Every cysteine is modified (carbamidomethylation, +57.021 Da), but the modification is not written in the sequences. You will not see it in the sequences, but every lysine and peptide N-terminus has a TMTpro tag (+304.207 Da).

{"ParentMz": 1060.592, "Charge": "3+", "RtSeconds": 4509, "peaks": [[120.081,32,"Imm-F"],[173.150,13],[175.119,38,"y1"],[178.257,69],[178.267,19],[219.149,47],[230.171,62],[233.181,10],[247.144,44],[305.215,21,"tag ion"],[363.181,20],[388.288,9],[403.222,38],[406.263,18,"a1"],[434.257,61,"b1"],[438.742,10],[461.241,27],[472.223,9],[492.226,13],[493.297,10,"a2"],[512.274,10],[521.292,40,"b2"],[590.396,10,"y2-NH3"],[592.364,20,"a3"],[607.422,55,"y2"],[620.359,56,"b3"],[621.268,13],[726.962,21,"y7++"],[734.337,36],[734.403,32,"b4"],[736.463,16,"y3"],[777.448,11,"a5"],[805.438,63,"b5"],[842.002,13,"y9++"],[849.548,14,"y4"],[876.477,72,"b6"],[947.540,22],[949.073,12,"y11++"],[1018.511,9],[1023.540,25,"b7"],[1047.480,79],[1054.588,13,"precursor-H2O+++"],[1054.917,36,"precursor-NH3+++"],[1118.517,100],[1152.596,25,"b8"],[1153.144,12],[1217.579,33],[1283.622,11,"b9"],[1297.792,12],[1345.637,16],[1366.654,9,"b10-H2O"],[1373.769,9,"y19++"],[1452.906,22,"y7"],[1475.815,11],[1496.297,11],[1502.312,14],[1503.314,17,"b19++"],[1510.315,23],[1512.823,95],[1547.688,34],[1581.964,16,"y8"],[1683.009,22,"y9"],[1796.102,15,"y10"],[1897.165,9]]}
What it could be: {"ESVNAAFEMTLTEGNKLEKR": "99%"}
Modifications: only the fixed ones
Calculated mass: 3178.7478 Da
Cleavages seen: 17 of 19
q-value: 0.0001
Protein's organism: Mus musculus
Observed mass: 3178.754 Da
Residues whose order the peaks leave open: G14-K16

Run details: Sample source (organism): Mus musculus. Conditions of this sample: material: heart. Cleaved with trypsin. The peptide ions were fragmented by HCD; the mass spectrometer was Orbitrap Fusion Lumos.